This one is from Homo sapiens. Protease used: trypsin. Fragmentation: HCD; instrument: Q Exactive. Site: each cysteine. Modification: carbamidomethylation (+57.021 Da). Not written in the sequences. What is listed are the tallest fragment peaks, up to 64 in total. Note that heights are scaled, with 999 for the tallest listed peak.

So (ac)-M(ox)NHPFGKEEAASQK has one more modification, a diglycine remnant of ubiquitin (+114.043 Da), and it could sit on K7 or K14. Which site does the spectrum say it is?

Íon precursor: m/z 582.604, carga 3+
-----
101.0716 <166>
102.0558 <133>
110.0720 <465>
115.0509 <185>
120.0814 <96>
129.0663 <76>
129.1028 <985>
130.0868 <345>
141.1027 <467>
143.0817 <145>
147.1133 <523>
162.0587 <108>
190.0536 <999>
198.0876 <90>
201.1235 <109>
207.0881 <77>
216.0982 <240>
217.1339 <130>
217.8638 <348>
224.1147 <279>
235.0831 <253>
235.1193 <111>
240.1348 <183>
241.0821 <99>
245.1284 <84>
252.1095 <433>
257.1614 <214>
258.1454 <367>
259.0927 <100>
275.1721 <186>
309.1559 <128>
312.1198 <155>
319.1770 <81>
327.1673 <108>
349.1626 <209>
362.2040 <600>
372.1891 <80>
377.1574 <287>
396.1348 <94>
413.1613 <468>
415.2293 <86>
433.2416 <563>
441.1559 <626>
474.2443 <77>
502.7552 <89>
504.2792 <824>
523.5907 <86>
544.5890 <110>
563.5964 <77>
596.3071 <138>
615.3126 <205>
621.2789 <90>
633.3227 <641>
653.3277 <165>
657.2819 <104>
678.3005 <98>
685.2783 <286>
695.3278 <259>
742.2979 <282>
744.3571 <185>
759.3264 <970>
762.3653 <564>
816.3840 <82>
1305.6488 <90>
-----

When tested against y3 at 362.2040, y5 at 504.2792 and y6 at 633.3227, the placement at K7 holds and the placement at K14 does not. The modification is placed on K7, which gives (ac)-M(ox)NHPFGK(gg)EEAASQK.

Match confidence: 99%
Marked peaks: 101.0716 is imm. Q | 102.0558 is imm. E | 110.0720 is imm. H | 120.0814 is imm. F | 129.1028 is y1-H2O | 130.0868 is y1-NH3 | 143.0817 is int AA | 147.1133 is y1 | 162.0587 is a1 | 190.0536 is b1 | 198.0876 is int SQ-H2O | 216.0982 is int SQ | 217.1339 is int PF-CO | 224.1147 is int NH-CO | 235.1193 is int HP | 241.0821 is int EE-H2O | 245.1284 is int PF | 252.1095 is int NH | 257.1614 is y2-H2O | 258.1454 is y2-NH3 | 259.0927 is int EE | 275.1721 is y2 | 349.1626 is int NHP | 362.2040 is y3 | 372.1891 is int K(gg)E | 377.1574 is b3-CH4SO | 413.1613 is a3 | 415.2293 is y4-H2O | 433.2416 is y4 | 441.1559 is b3 | 502.7552 is y8^2+ | 504.2792 is y5 | 615.3126 is y6-H2O | 621.2789 is b5-CH4SO | 633.3227 is y6 | 653.3277 is y11^2+ | 657.2819 is b10^2+ | 678.3005 is b6-CH4SO | 685.2783 is b5 | 742.2979 is b6 | 744.3571 is y7-H2O | 762.3653 is y7 | 1305.6488 is y11